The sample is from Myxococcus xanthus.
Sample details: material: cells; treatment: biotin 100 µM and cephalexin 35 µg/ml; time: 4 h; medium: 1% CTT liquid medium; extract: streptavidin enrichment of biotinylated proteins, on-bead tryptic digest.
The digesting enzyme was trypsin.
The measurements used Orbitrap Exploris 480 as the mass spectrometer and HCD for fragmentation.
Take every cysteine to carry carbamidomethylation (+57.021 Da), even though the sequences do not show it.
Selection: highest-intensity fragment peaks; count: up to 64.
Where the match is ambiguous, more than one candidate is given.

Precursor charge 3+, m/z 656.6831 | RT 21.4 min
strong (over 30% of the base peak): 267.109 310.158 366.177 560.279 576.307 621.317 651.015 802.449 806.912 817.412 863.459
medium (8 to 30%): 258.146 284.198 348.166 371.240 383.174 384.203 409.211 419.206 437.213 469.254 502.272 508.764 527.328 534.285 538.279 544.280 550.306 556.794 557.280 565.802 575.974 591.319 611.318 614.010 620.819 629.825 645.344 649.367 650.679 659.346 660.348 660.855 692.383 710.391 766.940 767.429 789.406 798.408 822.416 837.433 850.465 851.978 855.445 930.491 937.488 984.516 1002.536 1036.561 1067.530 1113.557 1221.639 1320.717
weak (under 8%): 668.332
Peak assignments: 591.319 [y5], 817.412 [y7 +PE], 409.211 [y7(2+)], 1002.536 [y9 +GK], 565.802 [y10(2+) +Q], 629.825 [y11(2+) +Q], 806.912 [y12(2+) +K[+226.0776]], 538.279 [y12(3+)], 863.459 [y13(2+) +L], 575.974 [y13(3+)], 710.391 [b4], 576.307 [b8(2+)], 258.146 [y2-H2O], 502.272 [y4-H2O], 984.516 [y9-H2O], 1113.557 [y10-NH3], 556.794 [y10-H2O(2+)], 557.280 [y10-NH3(2+)], 620.819 [y11-H2O(2+)], 621.317 [y11-NH3(2+)], 798.408 [y12-NH3(2+)], 692.383 [b4-H2O], 650.679 [prec-H2O(3+)], 651.015 [prec-NH3(3+)]
Hits:
* EILK[+226.0776]QQGKPEAMLEK, 45%
* ELLK[+226.0776]QQGKPEAMLEK, 45%
Precursor neutral mass: 1967.027 Da